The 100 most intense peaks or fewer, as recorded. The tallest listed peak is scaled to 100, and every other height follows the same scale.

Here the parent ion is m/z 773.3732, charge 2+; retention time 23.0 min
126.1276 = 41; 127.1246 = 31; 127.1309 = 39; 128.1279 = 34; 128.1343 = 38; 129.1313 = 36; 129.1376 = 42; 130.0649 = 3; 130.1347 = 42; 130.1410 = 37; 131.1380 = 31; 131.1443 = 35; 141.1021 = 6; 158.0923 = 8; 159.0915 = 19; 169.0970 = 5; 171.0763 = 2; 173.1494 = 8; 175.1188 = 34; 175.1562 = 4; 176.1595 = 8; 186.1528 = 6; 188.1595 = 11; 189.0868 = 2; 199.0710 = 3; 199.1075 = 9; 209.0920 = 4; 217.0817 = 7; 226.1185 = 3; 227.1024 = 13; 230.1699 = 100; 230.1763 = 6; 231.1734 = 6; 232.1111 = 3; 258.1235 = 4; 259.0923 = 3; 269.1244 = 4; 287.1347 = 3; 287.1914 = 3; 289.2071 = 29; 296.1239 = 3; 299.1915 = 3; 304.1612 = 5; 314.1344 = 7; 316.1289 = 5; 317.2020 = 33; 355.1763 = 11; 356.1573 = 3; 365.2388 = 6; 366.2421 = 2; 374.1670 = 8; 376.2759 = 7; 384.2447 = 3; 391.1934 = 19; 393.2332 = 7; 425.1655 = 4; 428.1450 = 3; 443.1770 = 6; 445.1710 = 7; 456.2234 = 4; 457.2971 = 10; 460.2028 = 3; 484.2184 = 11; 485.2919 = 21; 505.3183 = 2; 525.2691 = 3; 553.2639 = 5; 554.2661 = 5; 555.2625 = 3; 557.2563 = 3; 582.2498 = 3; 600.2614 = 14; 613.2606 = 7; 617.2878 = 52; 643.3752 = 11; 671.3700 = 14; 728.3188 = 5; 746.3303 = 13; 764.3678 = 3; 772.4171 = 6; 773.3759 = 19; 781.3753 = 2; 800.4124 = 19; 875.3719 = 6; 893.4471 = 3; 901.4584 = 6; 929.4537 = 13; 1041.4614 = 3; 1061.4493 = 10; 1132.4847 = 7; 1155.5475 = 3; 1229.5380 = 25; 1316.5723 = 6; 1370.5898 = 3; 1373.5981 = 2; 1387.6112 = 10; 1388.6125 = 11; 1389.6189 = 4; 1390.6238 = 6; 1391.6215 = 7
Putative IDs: {"[TMT6plex]-SPAWEEPESER": 0.99}
Modified residues: a TMT 6/10/11-plex tag on the N-terminus
Elemental formula: C64[13C]4H101N16[15N]O24
Theoretical neutral mass: 1544.7310 Da
Cleavages seen: 9 of 10
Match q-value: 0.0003
Precursor neutral mass: 1544.732 Da
Residues whose order the peaks leave open: P7-E8
Peak identities:
230.1699 intact tag
617.2878 y5
130.1347 reporter ion
129.1376 reporter ion
126.1276 reporter ion
127.1309 reporter ion
128.1343 reporter ion
130.1410 reporter ion
129.1313 reporter ion
131.1443 reporter ion
175.1188 y1
128.1279 reporter ion
317.2020 b1
131.1380 reporter ion
127.1246 reporter ion
289.2071 a1
1229.5380 y10
485.2919 b3
773.3759 precursor^2
159.0915 imm(W)
391.1934 y3
800.4124 b5
671.3700 b4
600.2614 y5-NH3
746.3303 y6
227.1024 internal EP
929.4537 b6
643.3752 a4
355.1763 internal PAW
484.2184 internal PAWE
457.2971 a3
1061.4493 y8
199.1075 internal EP-CO
374.1670 y3-NH3
158.0923 y1-NH3
314.1344 internal PES
613.2606 internal PAWEE
1132.4847 y9
217.0817 internal ES
445.1710 internal WEE
875.3719 y7
901.4584 a6
443.1770 internal EPES
772.4171 a5
231.1734 intact tag+i
141.1021 internal PA-CO
169.0970 internal PA
316.1289 internal WE
304.1612 y2
728.3188 y6-H2O
258.1235 internal AW
209.0920 internal EP-H2O
296.1239 internal PES-H2O
287.1347 y2-NH3
259.0923 internal EE
199.0710 internal ES-H2O
764.3678 precursor-H2O^2
1155.5475 b8
189.0868 internal ES-CO

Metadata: The sample was obtained from Rattus norvegicus. Sample conditions: material: whole brain. The digesting enzyme was trypsin. How were the spectra acquired? On Orbitrap Fusion, using HCD.